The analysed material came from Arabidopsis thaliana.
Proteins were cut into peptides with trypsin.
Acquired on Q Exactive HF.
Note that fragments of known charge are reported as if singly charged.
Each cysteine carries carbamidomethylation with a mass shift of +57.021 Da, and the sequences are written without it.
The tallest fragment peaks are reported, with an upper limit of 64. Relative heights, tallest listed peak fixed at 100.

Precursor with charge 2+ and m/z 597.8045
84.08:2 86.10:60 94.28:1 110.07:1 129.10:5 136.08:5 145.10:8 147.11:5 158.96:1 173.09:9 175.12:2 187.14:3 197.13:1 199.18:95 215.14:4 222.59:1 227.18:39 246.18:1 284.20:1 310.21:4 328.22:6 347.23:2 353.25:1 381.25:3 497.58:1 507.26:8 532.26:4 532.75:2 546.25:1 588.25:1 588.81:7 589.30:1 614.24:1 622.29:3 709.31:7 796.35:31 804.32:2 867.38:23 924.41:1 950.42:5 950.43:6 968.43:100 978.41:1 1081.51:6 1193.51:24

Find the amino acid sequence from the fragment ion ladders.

Precursor record: m/z 597.8045 | charge 2+ | neutral mass 1193.594 Da.

From the C-terminus, the y series, with water plus one proton (19.018) as its origin:
y1 147.11: +128.09 = K
y2 246.18: +99.07 = V
y3 347.23: +101.05 = T
y4 507.26: +160.03 = C(+57.02)
y5 622.29: +115.03 = D
y6 709.31: +87.02 = S
y7 796.35: +87.04 = S
y8 867.38: +71.03 = A
y9 968.43: +101.05 = T
y10 1081.51: +113.08 = L/I
Difference between MH+ and the last y ion: 113.09 = L/I

Beginning at a proton (1.007), read the b ions from the N-terminus:
b2 227.18: +226.17 = possibly L/I + L/I
b3 328.22: +101.04 = T

Peptide: IITASSDCTVK | calculated mass: 1193.596 Da. The steps do not tell L from I, so the letters chosen there are not shown by the ladders.

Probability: 99%
What each peak is:
968.43 → y9
199.18 → a2
86.10 → L/I immonium
227.18 → b2
796.35 → y7
867.38 → y8
173.09 → TA internal
145.10 → TA-CO internal
507.26 → y4
709.31 → y6
1081.51 → y10
950.43 → y9-H2O
328.22 → b3
129.10 → y1-H2O
147.11 → y1
532.26 → y10-H2O^2
215.14 → IT internal
310.21 → b3-H2O
187.14 → IT-CO internal
622.29 → y5
381.25 → b4-H2O
84.08 → K-NH3 immonium
532.75 → y10-NH3^2
347.23 → y3
246.18 → y2
197.13 → IT-H2O internal